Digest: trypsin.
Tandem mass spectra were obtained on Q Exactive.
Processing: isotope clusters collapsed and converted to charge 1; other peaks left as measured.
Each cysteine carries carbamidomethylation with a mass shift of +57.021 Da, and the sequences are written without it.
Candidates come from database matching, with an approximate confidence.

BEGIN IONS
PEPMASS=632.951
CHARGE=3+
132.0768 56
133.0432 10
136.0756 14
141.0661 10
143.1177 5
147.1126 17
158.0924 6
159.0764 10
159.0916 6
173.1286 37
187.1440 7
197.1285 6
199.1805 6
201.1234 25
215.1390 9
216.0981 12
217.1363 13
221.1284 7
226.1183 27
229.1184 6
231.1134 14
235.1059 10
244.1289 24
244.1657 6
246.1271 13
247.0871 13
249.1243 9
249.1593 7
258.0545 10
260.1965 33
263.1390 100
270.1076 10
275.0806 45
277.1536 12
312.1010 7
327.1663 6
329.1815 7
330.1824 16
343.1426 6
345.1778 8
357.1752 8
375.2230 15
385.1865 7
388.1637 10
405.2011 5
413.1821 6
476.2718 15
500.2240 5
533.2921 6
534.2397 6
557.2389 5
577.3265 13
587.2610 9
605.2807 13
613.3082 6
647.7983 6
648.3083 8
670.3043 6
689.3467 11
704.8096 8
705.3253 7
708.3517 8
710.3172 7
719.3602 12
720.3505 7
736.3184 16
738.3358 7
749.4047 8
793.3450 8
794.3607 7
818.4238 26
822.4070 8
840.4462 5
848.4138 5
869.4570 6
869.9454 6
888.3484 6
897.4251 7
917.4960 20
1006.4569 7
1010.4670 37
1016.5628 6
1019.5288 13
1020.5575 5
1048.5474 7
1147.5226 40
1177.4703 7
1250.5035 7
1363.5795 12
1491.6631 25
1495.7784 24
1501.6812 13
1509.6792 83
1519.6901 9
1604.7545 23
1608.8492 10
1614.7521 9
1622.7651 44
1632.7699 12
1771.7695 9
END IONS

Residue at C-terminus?
L/I (leucine or isoleucine).

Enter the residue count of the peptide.
A total of 16 residues.

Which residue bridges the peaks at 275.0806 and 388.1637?
Difference 113.0831, in line with leucine or isoleucine (L/I) (residue mass 113.0841).

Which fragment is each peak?
133.04 is Imm-C(cam), 247.09 is a2, 258.05 is b2-NH3, 260.20 is y2, 275.08 is b2, 327.17 is internal-TDK-H2O, 329.18 is internal-LTN, 345.18 is internal-TDK, 375.22 is y3, 388.16 is b3, 476.27 is y4, 500.22 is internal-TNFH, 647.80 is y11 2+, 708.35 is y6, 822.41 is y7, 1010.47 is y9, 1147.52 is y10, 1491.66 is y13-H2O, 1509.68 is y13, 1604.75 is y14-H2O, 1622.77 is y14

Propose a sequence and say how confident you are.
NCLTNFHGMNMTTDKL (0.99)

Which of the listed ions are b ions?
b2 and b3.